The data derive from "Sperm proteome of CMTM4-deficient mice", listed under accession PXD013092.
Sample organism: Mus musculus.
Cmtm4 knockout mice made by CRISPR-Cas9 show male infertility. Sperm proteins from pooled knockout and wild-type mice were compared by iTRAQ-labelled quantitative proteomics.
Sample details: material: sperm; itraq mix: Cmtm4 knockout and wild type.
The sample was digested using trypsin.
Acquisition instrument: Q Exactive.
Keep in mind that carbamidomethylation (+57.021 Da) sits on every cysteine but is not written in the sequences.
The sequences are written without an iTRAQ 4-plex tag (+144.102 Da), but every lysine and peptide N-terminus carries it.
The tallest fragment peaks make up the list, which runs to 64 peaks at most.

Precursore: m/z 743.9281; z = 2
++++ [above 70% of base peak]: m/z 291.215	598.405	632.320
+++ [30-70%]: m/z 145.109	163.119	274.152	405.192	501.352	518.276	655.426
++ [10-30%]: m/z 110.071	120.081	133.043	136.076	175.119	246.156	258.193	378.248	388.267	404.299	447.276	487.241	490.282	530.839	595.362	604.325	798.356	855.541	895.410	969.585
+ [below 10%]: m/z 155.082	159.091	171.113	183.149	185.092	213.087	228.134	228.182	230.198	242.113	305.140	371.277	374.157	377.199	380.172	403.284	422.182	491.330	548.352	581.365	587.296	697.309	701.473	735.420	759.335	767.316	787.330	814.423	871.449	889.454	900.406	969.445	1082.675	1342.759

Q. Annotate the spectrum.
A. 291.215 (y1 +K) | 404.299 (y2 +L) | 501.352 (y3 +P) | 598.405 (y4 +P) | 655.426 (y5 +G) | 855.541 (y7 +IS) | 969.585 (y8 +N) | 1082.675 (y9 +L) | 274.152 (b1 +E) | 405.192 (b2 +M) | 518.276 (b3 +L) | 632.320 (b4 +N) | 889.454 (b7 +ISG) | 814.423 (b6-H2O) | 871.449 (b7-H2O) | 246.156 (a1) | 377.199 (a2) | 490.282 (a3) | 604.325 (a4) | 735.420 (precursor-NH3^2) | 155.082 (GP internal) | 228.134 (LN internal) | 242.113 (SGP internal) | 145.109 (intact tag)

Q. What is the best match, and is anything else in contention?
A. EMLNISGPPLK, 0.99

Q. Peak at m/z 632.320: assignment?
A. m/z 632.320: b4, the first 4 residues (EMLN), charge 1+.

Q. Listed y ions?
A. y1, y2, y3, y4, y5, y7, y8 and y9.

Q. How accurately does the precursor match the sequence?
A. The error is -3.5 ppm relative to the theoretical m/z of 743.9307.